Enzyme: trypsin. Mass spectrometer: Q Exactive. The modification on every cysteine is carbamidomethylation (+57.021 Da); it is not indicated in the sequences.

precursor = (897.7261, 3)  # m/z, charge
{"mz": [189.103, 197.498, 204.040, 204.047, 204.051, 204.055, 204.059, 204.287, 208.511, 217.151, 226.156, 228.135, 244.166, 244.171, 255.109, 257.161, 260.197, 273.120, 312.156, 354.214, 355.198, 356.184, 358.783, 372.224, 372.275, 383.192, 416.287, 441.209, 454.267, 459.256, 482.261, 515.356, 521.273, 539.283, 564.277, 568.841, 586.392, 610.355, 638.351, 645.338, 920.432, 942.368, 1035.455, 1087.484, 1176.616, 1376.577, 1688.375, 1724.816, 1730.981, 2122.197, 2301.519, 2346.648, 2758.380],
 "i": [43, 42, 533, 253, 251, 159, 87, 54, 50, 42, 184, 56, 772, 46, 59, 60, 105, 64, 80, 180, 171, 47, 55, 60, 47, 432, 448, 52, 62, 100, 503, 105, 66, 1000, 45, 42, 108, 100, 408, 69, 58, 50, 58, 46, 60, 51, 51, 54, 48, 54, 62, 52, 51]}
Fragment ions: 244.166 y2 +PK; 372.224 y3 +Q; 459.256 y4 +S; 645.338 y5 +W; 920.432 y7 +QM[Oxidation]; 1035.455 y8 +D; 228.135 b3 +GIG; 226.156 y2-H2O; 354.214 y3-H2O; 355.198 y3-NH3
Possible sequences:
1. GIGGTGNVLMHECGGTDDQM[Oxidation]WSQPK (fairly confident)
Mods: oxidation on M20
Chemical formula: C110H171N33O40S3
Precursor error: +1.5 ppm
Bond coverage: 7 of 24
Precursor neutral mass: 2690.156 Da
Stretches of unproven order: G1-G3, G4-D17, Q19-M20, P24-K25